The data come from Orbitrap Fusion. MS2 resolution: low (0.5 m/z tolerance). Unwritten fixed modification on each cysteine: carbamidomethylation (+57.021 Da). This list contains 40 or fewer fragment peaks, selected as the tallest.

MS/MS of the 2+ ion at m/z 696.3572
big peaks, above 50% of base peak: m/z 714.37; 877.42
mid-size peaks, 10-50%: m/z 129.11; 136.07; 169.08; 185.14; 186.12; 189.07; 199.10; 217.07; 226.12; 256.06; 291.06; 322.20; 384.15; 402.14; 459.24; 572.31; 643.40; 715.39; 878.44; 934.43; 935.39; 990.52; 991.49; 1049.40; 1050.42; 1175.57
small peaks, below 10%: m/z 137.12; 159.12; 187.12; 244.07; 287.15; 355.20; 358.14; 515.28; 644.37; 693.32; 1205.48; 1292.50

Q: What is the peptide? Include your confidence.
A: DTGQLYAALHHR[Label:13C(6)15N(4)]
ID confidence: 99%

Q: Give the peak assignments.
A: Imm-Y = 136.07, y1 = 185.14, a2 = 189.07, b2-H2O = 199.10, b2 = 217.07, b3-H2O = 256.06, y2 = 322.20, y6^2 = 358.14, b4-H2O = 384.15, b4 = 402.14, y3 = 459.24, b5 = 515.28, y4 = 572.31, y5 = 643.40, y5 iso1 = 644.37, y6 = 714.37, y6 iso1 = 715.39, y7 = 877.42, y7 iso1 = 878.44, y8 = 990.52, y8 iso1 = 991.49, y10 = 1175.57

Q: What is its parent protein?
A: Ran-binding protein 3 (RANBP3, Q9H6Z4), residues 496 to 507.